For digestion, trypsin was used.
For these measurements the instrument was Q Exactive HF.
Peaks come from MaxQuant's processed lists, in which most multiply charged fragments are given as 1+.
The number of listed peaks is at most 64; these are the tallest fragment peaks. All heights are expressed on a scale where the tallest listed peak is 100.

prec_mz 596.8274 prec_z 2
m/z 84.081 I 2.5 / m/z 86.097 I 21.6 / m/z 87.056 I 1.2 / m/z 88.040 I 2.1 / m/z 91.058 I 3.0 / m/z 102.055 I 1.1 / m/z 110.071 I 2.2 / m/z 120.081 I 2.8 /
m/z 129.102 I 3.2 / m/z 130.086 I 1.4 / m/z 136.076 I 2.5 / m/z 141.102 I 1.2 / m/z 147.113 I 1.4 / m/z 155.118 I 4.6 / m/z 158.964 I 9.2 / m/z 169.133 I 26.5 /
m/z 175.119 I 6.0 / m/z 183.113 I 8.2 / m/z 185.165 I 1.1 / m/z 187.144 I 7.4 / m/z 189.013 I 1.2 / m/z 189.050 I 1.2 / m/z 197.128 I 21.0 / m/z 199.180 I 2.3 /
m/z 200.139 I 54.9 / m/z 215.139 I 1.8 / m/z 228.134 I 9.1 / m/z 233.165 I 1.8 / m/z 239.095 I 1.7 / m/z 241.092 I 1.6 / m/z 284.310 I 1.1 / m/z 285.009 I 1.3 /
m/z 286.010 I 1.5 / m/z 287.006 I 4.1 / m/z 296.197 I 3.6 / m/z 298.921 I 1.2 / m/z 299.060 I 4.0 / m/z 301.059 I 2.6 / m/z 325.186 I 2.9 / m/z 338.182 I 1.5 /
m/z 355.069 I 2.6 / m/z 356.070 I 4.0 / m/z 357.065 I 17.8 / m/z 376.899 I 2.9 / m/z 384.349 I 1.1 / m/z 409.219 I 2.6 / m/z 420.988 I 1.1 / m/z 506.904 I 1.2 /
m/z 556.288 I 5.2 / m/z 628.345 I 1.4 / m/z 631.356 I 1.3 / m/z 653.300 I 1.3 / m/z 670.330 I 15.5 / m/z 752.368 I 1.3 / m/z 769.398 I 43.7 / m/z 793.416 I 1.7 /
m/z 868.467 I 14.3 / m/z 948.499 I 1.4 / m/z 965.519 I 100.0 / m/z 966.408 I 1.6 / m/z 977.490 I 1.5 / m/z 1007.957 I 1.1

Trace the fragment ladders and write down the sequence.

Given a precursor m/z of 596.8274 and a charge of 2+, the neutral mass equals 1191.640 Da.

The y-ion series, read from the C-terminus, with a start of 19.018 (water plus a proton):
y1 175.119: +156.101 = R
y2 338.182: +163.063 = Y
y3 409.219: +71.037 = A
y4 556.288: +147.069 = F
y5 670.330: +114.042 = N
y6 769.398: +99.068 = V
y7 868.467: +99.069 = V
y8 965.519: +97.052 = P
Beyond the last y ion, up to the whole peptide (MH+): 227.13 = a gap (could be A + R, or L/I + N, or Q + V, in either order)

b series from the N-terminal end, starting value H+ (1.007):
b2 228.134: +227.127 = a gap (could be A + R, or L/I + N, or Q + V, in either order)
b3 325.186: +97.052 = P

So far the sequence reads <gap 227.127>PVVNFAYR, with masses in place of the unread parts.

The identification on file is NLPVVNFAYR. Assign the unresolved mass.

- NL: calculated 227.127, observed 227.127
Peptide mass: 1191.640 Da (calculated).

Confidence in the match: confident, 99%
What each peak is: y(1) 175.119 | y(2) 338.182 | y(3) 409.219 | y(4) 556.288 | y(5) 670.330 | y(6) 769.398 | y(7) 868.467 | y(8) 965.519 | b(2) 228.134 | b(3) 325.186 | y(5)-NH3 653.300 | y(6)-NH3 752.368 | y(8)-NH3 948.499 | a(1) 87.056 | a(2) 200.139 | int(PV-CO) 169.133 | int(PV) 197.128 | int(PVV) 296.197 | int(PVVNFA) 628.345 | imm L/I 86.097 | imm F 120.081 | imm Y 136.076